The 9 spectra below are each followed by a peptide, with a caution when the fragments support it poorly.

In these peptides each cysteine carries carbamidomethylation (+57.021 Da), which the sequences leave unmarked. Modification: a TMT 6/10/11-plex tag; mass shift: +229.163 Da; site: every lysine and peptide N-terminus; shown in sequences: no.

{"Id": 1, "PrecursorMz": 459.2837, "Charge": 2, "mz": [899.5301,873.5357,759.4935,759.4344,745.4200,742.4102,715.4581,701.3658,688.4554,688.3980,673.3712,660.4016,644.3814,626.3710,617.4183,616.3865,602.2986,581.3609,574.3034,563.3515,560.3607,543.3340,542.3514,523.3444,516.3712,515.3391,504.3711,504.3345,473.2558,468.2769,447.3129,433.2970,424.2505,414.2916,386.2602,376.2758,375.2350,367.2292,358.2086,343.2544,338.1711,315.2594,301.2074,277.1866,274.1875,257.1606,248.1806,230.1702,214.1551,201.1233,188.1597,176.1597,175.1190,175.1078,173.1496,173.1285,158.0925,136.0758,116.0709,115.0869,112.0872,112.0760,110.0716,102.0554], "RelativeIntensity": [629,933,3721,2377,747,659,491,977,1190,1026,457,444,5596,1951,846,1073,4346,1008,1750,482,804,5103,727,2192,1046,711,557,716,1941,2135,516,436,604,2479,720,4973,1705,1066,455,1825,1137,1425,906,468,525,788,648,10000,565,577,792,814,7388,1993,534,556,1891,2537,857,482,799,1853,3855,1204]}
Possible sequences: unknown

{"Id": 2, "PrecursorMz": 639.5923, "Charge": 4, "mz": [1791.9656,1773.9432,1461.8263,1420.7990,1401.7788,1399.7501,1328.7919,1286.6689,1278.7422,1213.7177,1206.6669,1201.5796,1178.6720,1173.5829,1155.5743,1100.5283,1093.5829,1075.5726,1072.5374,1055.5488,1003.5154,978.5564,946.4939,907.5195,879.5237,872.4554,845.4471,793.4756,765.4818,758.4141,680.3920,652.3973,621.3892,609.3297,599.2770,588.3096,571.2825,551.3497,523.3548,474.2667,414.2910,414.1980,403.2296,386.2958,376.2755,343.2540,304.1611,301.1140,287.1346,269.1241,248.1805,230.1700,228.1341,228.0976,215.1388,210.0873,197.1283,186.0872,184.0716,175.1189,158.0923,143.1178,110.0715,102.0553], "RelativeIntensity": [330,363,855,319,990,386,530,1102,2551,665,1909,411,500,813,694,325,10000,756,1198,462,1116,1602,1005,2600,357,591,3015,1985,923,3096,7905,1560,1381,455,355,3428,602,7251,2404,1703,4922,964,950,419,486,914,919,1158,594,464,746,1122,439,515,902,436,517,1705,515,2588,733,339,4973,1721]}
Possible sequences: no peptide assigned

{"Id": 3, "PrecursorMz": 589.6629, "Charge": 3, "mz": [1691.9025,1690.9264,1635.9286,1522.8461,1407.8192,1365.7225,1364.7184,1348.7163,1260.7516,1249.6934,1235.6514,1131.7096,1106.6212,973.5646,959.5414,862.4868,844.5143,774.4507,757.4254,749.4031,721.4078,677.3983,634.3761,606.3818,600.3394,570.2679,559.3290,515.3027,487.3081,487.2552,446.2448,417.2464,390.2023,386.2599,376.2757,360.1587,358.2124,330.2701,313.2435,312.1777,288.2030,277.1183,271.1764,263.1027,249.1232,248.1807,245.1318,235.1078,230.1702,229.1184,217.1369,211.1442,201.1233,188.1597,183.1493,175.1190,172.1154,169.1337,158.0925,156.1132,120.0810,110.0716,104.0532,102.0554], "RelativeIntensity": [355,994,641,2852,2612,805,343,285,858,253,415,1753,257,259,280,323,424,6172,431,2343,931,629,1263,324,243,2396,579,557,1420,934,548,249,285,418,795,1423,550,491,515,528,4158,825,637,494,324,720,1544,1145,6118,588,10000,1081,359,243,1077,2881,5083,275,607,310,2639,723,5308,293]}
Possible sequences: no peptide assigned

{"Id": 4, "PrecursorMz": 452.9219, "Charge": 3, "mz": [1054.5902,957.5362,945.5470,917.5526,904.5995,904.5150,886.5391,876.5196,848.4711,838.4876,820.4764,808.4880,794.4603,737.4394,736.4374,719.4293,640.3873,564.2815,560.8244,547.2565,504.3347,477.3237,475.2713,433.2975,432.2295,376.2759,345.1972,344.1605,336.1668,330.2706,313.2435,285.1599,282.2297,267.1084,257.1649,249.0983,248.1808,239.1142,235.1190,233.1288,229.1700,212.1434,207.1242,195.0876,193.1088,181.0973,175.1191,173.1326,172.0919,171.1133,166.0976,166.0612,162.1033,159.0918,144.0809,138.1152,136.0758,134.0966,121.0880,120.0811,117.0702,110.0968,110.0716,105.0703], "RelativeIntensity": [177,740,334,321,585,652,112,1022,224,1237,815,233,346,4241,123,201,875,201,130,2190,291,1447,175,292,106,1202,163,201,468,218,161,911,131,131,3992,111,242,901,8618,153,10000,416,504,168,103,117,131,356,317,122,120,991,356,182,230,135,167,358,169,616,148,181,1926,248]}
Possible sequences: unidentified

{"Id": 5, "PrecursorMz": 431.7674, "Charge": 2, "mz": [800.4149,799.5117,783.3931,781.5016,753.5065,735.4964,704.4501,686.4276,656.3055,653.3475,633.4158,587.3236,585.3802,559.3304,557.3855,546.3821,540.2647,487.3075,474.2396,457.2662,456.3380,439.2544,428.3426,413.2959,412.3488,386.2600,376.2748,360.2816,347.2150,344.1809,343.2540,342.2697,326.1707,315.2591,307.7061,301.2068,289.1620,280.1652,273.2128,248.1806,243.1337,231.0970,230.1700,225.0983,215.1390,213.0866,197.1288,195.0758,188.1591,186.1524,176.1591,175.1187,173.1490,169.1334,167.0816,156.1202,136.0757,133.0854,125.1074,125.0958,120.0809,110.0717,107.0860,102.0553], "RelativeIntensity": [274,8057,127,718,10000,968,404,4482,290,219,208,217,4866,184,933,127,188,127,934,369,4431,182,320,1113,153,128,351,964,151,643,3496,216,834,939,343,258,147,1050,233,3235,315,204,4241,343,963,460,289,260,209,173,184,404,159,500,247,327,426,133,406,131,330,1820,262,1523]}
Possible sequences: none found

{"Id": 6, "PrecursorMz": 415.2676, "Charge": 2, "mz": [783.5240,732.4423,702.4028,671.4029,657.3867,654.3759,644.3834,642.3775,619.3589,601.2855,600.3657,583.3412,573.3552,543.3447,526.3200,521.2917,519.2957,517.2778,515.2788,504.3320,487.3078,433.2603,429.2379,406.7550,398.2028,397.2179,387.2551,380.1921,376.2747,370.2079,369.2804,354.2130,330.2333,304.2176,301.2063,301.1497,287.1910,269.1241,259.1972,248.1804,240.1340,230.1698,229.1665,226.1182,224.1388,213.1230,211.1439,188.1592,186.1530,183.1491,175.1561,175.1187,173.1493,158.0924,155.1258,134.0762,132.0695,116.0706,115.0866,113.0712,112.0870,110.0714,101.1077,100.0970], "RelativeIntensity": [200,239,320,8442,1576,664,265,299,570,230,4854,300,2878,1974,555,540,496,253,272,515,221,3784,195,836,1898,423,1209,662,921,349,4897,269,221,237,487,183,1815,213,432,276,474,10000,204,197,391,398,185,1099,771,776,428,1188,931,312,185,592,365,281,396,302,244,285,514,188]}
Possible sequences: no peptide assigned

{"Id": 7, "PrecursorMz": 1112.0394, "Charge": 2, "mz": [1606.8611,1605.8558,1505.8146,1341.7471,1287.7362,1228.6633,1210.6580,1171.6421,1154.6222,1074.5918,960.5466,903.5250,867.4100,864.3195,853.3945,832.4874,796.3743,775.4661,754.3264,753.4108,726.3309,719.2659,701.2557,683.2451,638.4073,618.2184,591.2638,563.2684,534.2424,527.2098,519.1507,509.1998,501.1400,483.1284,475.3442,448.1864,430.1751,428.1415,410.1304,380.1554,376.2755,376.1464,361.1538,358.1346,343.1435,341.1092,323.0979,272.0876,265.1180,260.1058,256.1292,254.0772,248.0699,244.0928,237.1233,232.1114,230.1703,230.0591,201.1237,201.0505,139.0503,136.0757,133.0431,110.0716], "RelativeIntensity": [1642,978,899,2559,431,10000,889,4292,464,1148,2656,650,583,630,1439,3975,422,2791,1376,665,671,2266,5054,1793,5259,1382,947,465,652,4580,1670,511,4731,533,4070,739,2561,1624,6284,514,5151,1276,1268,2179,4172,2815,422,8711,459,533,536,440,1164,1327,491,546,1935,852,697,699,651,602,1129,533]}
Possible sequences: no confident match

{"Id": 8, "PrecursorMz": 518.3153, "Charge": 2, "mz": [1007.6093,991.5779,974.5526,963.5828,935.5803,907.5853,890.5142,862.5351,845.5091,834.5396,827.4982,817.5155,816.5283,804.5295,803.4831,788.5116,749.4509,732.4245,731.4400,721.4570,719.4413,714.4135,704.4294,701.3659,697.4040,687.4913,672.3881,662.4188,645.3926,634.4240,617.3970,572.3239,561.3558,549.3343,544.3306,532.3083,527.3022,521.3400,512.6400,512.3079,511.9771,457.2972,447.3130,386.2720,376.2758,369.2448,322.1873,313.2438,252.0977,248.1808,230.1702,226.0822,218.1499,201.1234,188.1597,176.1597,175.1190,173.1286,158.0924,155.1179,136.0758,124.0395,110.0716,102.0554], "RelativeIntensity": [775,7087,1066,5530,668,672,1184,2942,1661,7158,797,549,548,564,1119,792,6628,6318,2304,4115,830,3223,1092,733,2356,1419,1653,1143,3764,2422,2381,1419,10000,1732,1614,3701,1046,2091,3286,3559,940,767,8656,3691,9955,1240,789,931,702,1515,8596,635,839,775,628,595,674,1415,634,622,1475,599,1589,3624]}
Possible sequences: unidentified

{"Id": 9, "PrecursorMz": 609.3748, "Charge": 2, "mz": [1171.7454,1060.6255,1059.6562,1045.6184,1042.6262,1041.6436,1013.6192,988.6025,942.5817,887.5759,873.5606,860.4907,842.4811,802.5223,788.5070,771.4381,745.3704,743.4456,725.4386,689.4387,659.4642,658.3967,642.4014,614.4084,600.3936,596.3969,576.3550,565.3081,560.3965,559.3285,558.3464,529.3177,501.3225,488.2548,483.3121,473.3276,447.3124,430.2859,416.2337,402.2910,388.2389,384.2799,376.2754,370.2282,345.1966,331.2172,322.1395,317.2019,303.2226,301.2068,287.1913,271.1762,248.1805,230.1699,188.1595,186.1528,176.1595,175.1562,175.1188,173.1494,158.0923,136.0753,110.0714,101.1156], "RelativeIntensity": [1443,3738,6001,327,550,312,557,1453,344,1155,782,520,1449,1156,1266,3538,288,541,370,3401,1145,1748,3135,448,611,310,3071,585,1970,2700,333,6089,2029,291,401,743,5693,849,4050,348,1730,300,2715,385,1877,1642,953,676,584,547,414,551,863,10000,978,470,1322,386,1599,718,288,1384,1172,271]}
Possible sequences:
- EGIELAK, uncertain
- GEIELAK, outside chance
The peaks leave doubt about the order of one residue pair.
Ions assigned under the best match: {"y1": 376.28, "y2": 447.31, "y3": 560.40, "y4": 689.44, "y5": 802.52, "b2": 416.23, "b3": 529.32, "b5": 771.44, "b6": 842.48, "y2-17": 430.29, "a1": 331.22, "a2": 388.24, "a3": 501.32, "a5": 743.45, "whole tag": 230.17}

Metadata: Sample organism: Staphylococcus aureus. The protein sample was treated with trypsin for digestion. MS instrument: Q Exactive.